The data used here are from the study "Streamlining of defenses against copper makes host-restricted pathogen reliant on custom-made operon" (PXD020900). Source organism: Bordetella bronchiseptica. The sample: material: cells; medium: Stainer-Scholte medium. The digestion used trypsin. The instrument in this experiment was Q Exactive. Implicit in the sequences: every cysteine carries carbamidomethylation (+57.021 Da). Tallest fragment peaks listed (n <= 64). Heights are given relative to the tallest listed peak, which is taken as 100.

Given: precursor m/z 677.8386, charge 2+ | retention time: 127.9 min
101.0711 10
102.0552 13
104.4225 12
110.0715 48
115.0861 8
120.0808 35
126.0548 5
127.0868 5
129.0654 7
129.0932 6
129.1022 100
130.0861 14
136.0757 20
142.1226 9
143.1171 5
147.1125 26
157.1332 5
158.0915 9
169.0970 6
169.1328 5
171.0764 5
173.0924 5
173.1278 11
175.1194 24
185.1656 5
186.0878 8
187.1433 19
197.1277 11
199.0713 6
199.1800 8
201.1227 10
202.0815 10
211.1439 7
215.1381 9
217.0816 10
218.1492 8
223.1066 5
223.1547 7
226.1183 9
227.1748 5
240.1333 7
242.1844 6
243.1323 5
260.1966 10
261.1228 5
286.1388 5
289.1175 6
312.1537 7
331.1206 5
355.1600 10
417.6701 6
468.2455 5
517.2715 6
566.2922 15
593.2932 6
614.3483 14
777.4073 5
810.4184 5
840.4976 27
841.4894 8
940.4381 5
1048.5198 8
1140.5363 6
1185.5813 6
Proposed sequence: ITNSEMISNFAK (fairly high)
Calculated mass: 1353.6599 Da
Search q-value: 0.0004
Species: Bordetella bronchiseptica
Neutral mass: 1353.663 Da
Annotation: 102.0552 (imm(E)); 120.0808 (imm(F)); 129.1022 (y1-H2O); 130.0861 (y1-NH3); 147.1125 (y1); 187.1433 (a2); 197.1277 (b2-H2O); 201.1227 (y2-NH3); 215.1381 (b2); 218.1492 (y2); 312.1537 (b3-NH3); 566.2922 (y5); 810.4184 (y7); 1140.5363 (y10)